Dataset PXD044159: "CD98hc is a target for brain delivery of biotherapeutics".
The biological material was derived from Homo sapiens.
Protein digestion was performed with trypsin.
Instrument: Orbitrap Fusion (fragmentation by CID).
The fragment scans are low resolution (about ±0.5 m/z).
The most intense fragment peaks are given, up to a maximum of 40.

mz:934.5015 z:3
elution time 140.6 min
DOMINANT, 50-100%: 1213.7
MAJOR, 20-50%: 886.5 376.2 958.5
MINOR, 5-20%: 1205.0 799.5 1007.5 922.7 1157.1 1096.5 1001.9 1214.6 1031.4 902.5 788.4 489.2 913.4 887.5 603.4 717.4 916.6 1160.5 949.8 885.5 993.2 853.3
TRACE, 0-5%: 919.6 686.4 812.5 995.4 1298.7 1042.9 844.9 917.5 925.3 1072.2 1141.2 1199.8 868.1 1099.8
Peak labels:
  376.2 y1 +K[TMT6plex]
  489.2 y2 +I
  603.4 y3 +N
  717.4 y4 +N
  788.4 y5 +A
  1031.4 y7 +NE
  1160.5 y8 +E
  853.3 y13^2
  958.5 y15^2 +PL
  1001.9 y16^2 +S
  686.4 b5
  799.5 b6 +L
  886.5 b7 +S
  1096.5 b9 +PL
  1298.7 b11 +DS
  1007.5 b17^2
  1042.9 b18^2 +A
  1157.1 b20^2 +NN
  1213.7 b21^2 +I
  812.5 b14-H2O^2
  1205.0 b21-H2O^2 or b21-NH3^2
  887.5 b7 isotope
Assignment: [TMT6plex]-ASVAQLSPLDSETLENEANNIK[TMT6plex]
Probability: 99%
Theoretical neutral mass: 2800.4860 Da
Error: -1.2 ppm
Backbone bonds with an ion: 12 of 21
Protein match: Laminin subunit gamma-1 (LAMC1, P11047)
Organism: Homo sapiens
Peptide ends: one end was not made by the enzyme
Residues whose order the peaks leave open: A1-Q5, P8-L9, D10-S11, E12-L14, N16-E17